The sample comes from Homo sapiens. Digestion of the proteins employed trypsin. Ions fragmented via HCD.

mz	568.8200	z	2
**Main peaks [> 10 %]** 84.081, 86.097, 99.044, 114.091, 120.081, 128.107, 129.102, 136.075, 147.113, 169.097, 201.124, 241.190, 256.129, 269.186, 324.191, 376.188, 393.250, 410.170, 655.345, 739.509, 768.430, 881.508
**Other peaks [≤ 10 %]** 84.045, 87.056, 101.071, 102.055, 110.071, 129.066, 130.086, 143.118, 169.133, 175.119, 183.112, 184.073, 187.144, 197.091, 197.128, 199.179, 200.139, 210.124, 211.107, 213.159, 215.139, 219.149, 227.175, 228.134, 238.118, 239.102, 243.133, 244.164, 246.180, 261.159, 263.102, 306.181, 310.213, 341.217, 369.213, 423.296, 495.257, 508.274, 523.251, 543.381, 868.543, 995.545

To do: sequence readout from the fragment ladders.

The neutral mass of the precursor (m/z 568.8200, 2+) is 1135.625 Da.

Reading the y ions from the C-terminus, with water plus a proton (19.018) as the start:
y1 147.113: +128.095 = K
y2 246.180: +99.067 = V
y3 393.250: +147.070 = F
y4 508.274: +115.024 = D
y5 655.345: +147.071 = F
y6 768.430: +113.085 = L/I
y7 881.508: +113.078 = L/I
y8 995.545: +114.037 = N
MH+ minus the last y ion: 141.09 = V with the terminal +42.01

The b series goes from the N-terminus, and its starting value is a proton (1.007):
b 256.129: +255.122 = an unresolved gap
b 369.213: +113.084 = L/I

The match is (ac)-VNILFDFVK (calculated mass 1135.628 Da). Note that the steps do not separate L from I.

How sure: 99%
Explained peaks:
imm(K-17) 84.081
imm(L/I) 86.097
imm(N) 87.056
a(1) 114.091
imm(F) 120.081
y(1)-18 129.102
y(1)-17 130.086
y(1) 147.113
IL-28 internal 199.179
IL internal 227.175
a(2) 228.134
b(2)-18 238.118
b(2)-17 239.102
y(2) 246.180
b(2) 256.129
LF internal 261.159
FD internal 263.102
a(3) 341.217
b(3) 369.213
LFD internal 376.188
y(3) 393.250
FDF internal 410.170
y(4) 508.274
LFDF internal 523.251
y(5) 655.345
y(6) 768.430
y(7) 881.508
y(8) 995.545